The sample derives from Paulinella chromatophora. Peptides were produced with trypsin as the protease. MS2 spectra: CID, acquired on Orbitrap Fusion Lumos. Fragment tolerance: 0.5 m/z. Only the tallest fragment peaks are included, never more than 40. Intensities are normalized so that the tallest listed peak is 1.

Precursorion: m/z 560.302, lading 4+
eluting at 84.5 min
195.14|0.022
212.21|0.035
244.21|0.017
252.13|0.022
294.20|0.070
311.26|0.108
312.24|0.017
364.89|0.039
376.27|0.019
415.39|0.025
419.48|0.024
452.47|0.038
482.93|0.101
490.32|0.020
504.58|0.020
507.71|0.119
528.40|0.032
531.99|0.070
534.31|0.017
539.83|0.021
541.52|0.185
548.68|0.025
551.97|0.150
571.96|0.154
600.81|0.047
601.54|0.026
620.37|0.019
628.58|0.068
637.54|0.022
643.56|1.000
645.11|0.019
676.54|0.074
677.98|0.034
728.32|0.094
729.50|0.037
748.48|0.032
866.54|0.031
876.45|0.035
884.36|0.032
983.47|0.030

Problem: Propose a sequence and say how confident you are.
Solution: NPVPVDFDVLGK(tmt)PGHFDR (high, 99%)

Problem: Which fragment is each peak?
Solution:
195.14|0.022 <b_2-NH3>
212.21|0.035 <b_2>
244.21|0.017 <n/a>
252.13|0.022 <n/a>
294.20|0.070 <b_3-NH3>
311.26|0.108 <b_3>
312.24|0.017 <n/a>
364.89|0.039 <y_6++>
376.27|0.019 <n/a>
415.39|0.025 <n/a>
419.48|0.024 <n/a>
452.47|0.038 <n/a>
482.93|0.101 <n/a>
490.32|0.020 <b_5-NH3>
504.58|0.020 <n/a>
507.71|0.119 <n/a>
528.40|0.032 <n/a>
531.99|0.070 <n/a>
534.31|0.017 <n/a>
539.83|0.021 <n/a>
541.52|0.185 <n/a>
548.68|0.025 <n/a>
551.97|0.150 <n/a>
571.96|0.154 <y_8++>
600.81|0.047 <n/a>
601.54|0.026 <n/a>
620.37|0.019 <n/a>
628.58|0.068 <y_9++>
637.54|0.022 <n/a>
643.56|1.000 <y_15+++>
645.11|0.019 <n/a>
676.54|0.074 <n/a>
677.98|0.034 <y_10++>
728.32|0.094 <y_6>
729.50|0.037 <y_6 iso1>
748.48|0.032 <n/a>
866.54|0.031 <n/a>
876.45|0.035 <n/a>
884.36|0.032 <b_8>
983.47|0.030 <b_9>

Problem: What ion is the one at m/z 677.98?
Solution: Identity of m/z 677.98: y_10++ - the last 10 residues (VLGKPGHFDR), charge 2+.